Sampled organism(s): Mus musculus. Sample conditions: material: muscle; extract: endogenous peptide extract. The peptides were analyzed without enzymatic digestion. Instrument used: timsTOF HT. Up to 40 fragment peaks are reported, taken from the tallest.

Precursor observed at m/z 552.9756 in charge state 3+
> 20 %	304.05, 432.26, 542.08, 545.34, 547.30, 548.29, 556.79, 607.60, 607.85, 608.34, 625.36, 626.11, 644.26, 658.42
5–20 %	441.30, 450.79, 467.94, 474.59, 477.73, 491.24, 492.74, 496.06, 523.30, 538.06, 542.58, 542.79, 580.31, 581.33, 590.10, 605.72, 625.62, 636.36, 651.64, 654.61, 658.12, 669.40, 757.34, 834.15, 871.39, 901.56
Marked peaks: 545.34: y5, 658.42: y6, 644.26: b5, 556.79: b9^2, 547.30: precursor-NH3^3, 432.26: y4, 871.39: b7, 450.79: y8^2, 757.34: b6, 636.36: y11^2, 491.24: b8-H2O^2
Top hit: RNDEELNKLLGRVT
Match probability: 99%
Other candidates: none found
PTMs: none | Formula: C69H121N23O24 | Theoretical neutral mass: 1655.8955 Da | Intensity explained: 44% | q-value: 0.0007 | Residues the ladder does not order: R1-D3, G11-T14